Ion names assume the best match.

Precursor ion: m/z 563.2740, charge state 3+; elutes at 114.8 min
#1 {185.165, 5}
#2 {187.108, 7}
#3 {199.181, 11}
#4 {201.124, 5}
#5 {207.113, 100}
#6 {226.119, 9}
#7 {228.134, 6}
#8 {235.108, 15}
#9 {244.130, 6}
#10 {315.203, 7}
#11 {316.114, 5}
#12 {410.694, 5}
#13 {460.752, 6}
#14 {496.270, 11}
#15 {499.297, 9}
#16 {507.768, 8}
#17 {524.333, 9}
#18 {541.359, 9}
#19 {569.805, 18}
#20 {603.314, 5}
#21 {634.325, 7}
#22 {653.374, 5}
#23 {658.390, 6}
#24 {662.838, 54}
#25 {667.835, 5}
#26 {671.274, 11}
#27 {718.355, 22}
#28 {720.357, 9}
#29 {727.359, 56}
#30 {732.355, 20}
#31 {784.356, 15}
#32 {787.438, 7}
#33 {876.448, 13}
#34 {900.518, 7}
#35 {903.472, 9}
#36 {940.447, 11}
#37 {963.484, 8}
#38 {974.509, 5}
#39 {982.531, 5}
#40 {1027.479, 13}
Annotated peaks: 207.113 a2; 235.108 b2; 316.114 int EGE; 460.752 y7^2+; 496.270 y8^2+; 524.333 y4-NH3; 541.359 y4; 569.805 y9^2+; 634.325 y10^2+; 653.374 y5-NH3; 662.838 y11^2+; 718.355 y12-H2O^2+; 727.359 y12^2+; 903.472 y7-NH3; 974.509 y8-NH3
Assignment: SFEGEFASYEPLRR (prob. 99%)
Formula: C76H110N20O24
Monoisotopic mass: 1686.8002 Da
Mass error: -0.0 ppm
Share of listed intensity explained: 61%
Protein match: NurA domain-containing protein (CT1914, Q8KB75)
Measured neutral mass: 1686.800 Da
Residues whose order the peaks leave open: S1-F2, S8-E10, P11-R14
Another precursor seems to contribute: VSGVLDDFM(ox)K (2+), giving 187.108 b2; 244.130 b3; 671.274 y5; 784.356 y6; 940.447 y8; 1027.479 y9

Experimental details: Sample origin: Chlorobaculum tepidum TLS. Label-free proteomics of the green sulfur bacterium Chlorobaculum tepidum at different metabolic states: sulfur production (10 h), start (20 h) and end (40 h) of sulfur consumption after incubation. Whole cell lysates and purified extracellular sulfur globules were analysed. Experimental condition: material: whole cell lysate; time: 20 hours post incubation. The peptides come from proteins digested with trypsin. The data were collected using HCD fragmentation.